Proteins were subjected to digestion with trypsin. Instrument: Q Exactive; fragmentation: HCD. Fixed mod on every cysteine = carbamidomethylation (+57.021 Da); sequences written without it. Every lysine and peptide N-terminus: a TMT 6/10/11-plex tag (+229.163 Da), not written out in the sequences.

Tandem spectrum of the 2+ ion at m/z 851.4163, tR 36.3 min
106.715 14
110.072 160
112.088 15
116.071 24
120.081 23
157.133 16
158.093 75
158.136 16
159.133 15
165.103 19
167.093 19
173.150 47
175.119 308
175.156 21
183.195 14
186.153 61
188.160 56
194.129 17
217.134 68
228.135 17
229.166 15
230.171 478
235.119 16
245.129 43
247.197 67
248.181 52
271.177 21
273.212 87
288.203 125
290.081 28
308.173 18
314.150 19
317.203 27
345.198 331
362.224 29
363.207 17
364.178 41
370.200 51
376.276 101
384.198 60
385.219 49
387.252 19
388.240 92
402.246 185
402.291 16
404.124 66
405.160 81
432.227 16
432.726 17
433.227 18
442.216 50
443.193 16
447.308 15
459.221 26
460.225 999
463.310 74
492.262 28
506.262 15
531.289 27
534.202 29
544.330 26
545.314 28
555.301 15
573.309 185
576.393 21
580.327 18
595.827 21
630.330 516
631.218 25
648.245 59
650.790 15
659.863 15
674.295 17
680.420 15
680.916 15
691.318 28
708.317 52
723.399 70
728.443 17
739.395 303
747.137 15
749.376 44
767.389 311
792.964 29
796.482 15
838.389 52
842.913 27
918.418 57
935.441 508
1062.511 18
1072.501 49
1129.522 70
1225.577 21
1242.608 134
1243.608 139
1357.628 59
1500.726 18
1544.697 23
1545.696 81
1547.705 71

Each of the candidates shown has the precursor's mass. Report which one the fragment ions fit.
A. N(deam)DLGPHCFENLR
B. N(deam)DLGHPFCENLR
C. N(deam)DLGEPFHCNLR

Candidate B: N(deam)DLGHPFCENLR. Totals of matched b and y ions: 15 for A, 19 for B and 12 for C.

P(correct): 0.99
What each peak is:
H immonium	110.07
R-NH3 immonium	112.09
F immonium	120.08
y(1)-NH3	158.09
y(1)	175.12
PF-CO internal	217.13
NL internal	228.14
whole tag	230.17
HP internal	235.12
PF internal	245.13
y(2)-NH3	271.18
y(2)	288.20
CE internal	290.08
LGH internal	308.17
a(1)	317.20
b(1)	345.20
y(3)-NH3	385.22
y(3)	402.25
CEN internal	404.12
PFC internal	405.16
a(2)	432.23
b(6)^2	432.73
b(6)^2 isotope	433.23
b(2)-H2O	442.22
y(7)-H2O^2	459.22
b(2)	460.23
b(7)^2	506.26
y(4)	531.29
PFCE internal	534.20
a(3)	545.31
b(3)-H2O	555.30
b(3)	573.31
b(4)	630.33
PFCEN internal	648.25
b(9)^2	650.79
y(5)-NH3	674.30
y(5)	691.32
a(5)	739.40
b(5)-H2O	749.38
b(5)	767.39
y(6)	838.39
y(7)-NH3	918.42
y(7)	935.44
y(8)	1072.50
y(9)	1129.52
y(10)-NH3	1225.58
y(10)	1242.61
y(10) isotope	1243.61
y(11)	1357.63